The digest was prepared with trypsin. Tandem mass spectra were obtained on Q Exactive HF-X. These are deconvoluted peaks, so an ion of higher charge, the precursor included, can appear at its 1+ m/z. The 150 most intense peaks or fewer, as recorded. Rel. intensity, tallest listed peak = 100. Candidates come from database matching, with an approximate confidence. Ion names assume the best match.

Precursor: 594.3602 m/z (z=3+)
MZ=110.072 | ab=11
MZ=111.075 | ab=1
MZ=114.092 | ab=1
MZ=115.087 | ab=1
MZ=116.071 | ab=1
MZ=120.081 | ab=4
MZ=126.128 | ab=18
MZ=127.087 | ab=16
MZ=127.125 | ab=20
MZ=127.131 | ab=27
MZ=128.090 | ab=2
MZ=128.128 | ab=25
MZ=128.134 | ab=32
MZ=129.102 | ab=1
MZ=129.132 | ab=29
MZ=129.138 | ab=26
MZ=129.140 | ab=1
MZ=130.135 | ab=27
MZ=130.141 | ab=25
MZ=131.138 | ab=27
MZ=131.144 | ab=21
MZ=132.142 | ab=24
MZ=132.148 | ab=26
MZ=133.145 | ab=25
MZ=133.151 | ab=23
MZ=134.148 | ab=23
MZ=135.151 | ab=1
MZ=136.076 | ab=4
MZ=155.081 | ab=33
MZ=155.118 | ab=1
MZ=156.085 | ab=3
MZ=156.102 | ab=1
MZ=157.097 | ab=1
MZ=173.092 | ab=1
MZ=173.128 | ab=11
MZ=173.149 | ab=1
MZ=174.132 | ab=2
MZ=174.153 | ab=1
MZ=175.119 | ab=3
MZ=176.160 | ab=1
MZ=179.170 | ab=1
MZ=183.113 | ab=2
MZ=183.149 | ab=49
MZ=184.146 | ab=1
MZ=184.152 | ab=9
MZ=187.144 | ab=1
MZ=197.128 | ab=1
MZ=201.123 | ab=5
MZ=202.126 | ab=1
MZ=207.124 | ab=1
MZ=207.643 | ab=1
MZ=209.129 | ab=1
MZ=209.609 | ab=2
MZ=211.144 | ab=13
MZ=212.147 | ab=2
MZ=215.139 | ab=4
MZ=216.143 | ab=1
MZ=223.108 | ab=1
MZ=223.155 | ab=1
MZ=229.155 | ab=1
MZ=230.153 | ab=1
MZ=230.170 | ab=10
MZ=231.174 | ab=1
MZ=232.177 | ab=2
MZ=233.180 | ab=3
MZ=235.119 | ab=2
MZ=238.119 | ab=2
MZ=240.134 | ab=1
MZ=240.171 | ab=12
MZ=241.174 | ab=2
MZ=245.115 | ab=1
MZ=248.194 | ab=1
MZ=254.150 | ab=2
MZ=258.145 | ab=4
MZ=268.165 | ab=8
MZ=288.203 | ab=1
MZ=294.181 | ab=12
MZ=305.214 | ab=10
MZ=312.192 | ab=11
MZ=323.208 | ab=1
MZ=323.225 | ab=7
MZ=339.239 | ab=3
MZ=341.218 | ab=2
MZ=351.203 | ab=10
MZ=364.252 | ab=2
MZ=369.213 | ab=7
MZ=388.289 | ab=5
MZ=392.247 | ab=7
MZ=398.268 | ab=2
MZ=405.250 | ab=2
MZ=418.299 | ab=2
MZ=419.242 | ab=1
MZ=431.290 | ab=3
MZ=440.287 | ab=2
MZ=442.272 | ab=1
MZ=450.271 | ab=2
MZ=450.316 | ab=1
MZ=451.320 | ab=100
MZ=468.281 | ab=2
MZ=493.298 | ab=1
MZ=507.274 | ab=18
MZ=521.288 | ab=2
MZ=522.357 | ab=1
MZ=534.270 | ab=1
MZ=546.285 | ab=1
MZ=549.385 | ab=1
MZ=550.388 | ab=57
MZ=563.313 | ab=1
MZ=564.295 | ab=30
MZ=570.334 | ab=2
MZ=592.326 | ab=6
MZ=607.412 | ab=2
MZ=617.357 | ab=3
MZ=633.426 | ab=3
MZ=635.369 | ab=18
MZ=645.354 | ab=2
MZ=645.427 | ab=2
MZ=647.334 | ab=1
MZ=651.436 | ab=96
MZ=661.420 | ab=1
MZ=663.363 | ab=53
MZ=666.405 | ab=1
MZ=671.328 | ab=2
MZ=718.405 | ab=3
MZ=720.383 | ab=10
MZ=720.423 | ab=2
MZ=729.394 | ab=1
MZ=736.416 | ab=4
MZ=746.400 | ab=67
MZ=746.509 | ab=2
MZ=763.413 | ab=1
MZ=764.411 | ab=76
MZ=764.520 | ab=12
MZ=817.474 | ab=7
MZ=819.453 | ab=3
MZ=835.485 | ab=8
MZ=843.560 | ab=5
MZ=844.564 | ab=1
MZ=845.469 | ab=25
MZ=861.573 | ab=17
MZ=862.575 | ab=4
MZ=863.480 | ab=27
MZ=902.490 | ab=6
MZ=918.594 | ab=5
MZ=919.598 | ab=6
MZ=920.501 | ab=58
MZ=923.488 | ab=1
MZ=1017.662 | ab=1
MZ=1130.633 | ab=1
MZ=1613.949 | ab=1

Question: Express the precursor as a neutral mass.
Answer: M = (m/z − 1.00728) × 3 = 1780.059 Da.

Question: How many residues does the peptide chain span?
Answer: It has 12 residues.

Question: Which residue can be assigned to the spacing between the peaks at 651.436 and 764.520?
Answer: Between the peaks lies a gap of 113.084, matching leucine or isoleucine (L/I), for which the residue mass is 113.084.

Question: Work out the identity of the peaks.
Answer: 451.320 y1, 550.388 y2, 651.436 y3, 764.520 y4, 861.573 y5, 431.290 y5²⁺, 918.594 y6, 1017.662 y7, 392.247 b1, 507.274 b2, 564.295 b3, 663.363 b4, 764.411 b5, 863.480 b6, 920.501 b7, 1130.633 b9, 633.426 y3-H2O, 746.509 y4-H2O, 843.560 y5-H2O, 546.285 b3-H2O, 645.354 b4-H2O, 746.400 b5-H2O, 845.469 b6-H2O, 902.490 b7-H2O, 364.252 a1, 635.369 a4, 736.416 a5, 835.485 a6, 127.087 GP-CO internal, 129.102 GV-CO internal, 155.081 GP internal, 157.097 GV internal, 173.128 VT-CO internal, 183.113 VT-H2O internal, 183.149 PI-CO internal, 187.144 IT-CO internal, 197.128 IT-H2O internal, 201.123 VT internal, 211.144 PI internal, 215.139 IT internal, 240.134 GVT-H2O internal, 254.150 VGP internal, 258.145 GVT internal, 268.165 GPI internal, 294.181 PIT-H2O internal, 312.192 PIT internal, 369.213 GPIT internal, 305.214 whole tag, 126.128 reporter ion, 127.125 reporter ion, 127.131 reporter ion, 128.128 reporter ion, 128.134 reporter ion, 129.132 reporter ion, 129.138 reporter ion, 129.140 reporter ion, 130.135 reporter ion, 130.141 reporter ion, 131.138 reporter ion, 131.144 reporter ion, 132.142 reporter ion, 132.148 reporter ion, 133.145 reporter ion, 133.151 reporter ion, 134.148 reporter ion, 135.151 reporter ion, 128.090 GP-CO internal iso1, 156.085 GP internal iso1, 174.132 VT-CO internal iso1, 184.152 PI-CO internal iso1, 202.126 VT internal iso1, 212.147 PI internal iso1, 216.143 IT internal iso1, 844.564 y5-H2O iso1, 862.575 y5 iso1

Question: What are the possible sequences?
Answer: (tmtpro)-SDGVTVGPITVK(tmtpro) (prob. 99%)

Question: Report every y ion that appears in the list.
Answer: y1, y2, y3, y4, y5, y6 and y7.

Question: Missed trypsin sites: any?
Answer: No missed sites.

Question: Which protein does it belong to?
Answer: Titin (TTN, A0A9F5I8Y1), residues 26836 to 26847.

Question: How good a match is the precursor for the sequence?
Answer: Expected m/z 594.3603; deviation -0.2 ppm.